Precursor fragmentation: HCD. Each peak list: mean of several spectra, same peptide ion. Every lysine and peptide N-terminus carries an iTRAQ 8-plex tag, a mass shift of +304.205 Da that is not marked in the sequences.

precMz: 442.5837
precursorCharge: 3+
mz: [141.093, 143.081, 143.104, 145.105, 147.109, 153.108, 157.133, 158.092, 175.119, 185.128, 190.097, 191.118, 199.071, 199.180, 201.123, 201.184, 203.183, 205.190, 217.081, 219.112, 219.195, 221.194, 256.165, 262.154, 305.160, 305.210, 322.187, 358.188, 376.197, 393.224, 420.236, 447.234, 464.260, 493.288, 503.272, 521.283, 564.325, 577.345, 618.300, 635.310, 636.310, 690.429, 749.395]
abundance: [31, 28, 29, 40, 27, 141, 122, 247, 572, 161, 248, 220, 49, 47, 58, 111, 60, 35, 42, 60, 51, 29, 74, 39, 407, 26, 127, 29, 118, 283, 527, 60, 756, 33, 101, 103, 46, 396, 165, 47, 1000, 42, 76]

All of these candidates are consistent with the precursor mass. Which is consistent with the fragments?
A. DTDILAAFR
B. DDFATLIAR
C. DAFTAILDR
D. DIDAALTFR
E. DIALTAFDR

A (DTDILAAFR). Matched b and y ions by option: 10 for A, 2 for B, 2 for C, 3 for D and 4 for E.

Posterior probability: 99%
Identified fragments: 175.119 (y(1)) | 322.187 (y(2)) | 393.224 (y(3)) | 464.260 (y(4)) | 577.345 (y(5)) | 690.429 (y(6)) | 420.236 (b(1)) | 521.283 (b(2)) | 636.310 (b(3)) | 749.395 (b(4)) | 158.092 (y(1)-NH3) | 305.160 (y(2)-NH3) | 376.197 (y(3)-NH3) | 447.234 (y(4)-NH3) | 503.272 (b(2)-H2O) | 618.300 (b(3)-H2O) | 493.288 (a(2)) | 143.081 (internal-AA) | 157.133 (internal-LA-CO) | 185.128 (internal-LA) | 191.118 (internal-AF-CO) | 199.071 (internal-TD-H2O) | 217.081 (internal-TD) | 219.112 (internal-AF) | 256.165 (internal-LAA) | 305.210 (cleaved tag)